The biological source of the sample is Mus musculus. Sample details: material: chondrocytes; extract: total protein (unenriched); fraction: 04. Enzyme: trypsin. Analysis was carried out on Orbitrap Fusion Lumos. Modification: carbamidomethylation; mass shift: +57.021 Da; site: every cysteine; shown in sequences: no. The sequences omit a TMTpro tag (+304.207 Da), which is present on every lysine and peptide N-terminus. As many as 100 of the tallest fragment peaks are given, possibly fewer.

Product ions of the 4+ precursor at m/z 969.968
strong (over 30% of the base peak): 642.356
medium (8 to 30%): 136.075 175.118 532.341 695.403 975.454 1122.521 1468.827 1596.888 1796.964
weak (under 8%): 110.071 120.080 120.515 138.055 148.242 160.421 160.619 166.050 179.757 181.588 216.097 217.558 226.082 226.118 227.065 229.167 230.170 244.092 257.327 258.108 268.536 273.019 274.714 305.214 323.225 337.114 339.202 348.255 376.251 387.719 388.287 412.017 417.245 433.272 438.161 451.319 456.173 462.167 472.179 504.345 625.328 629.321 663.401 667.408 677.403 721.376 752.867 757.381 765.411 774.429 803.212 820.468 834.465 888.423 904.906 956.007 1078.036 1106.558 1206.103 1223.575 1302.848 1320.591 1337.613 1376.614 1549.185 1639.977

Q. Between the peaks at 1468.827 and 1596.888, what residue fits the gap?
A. Measured gap 128.061 versus residue mass 128.059: a match to glutamine (Q).

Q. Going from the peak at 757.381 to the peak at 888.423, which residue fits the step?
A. The two peaks differ by 131.042; this matches methionine (M), residue mass 131.040.

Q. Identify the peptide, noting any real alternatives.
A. AGVYPEKDQAENEDGAQENTFSMDPQLER [99%]

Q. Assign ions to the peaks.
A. imm. F (120.08); imm. Y (136.08); y1 (175.12); int. NT (216.10); int. PQ (226.12); int. DQ (244.09); int. QE (258.11); whole tag (305.21); int. PQL (339.20); a1 (348.26); b1 (376.25); y3 (417.25); b2 (433.27); a3 (504.35); b3 (532.34); y5-17 (625.33); y5 (642.36); a4 (667.41); b7^2 (677.40); b4 (695.40); y6 (757.38); int. PEKD (774.43); b10^2 (834.47); y7 (888.42); b12^2 (956.01); y8 (975.45); b14^2 (1078.04); b15^2 (1106.56); y9 (1122.52); b17^2 (1206.10); y10 (1223.58); y11-17 (1320.59); y11 (1337.61); b8 (1468.83); b9 (1596.89); b11 (1796.96)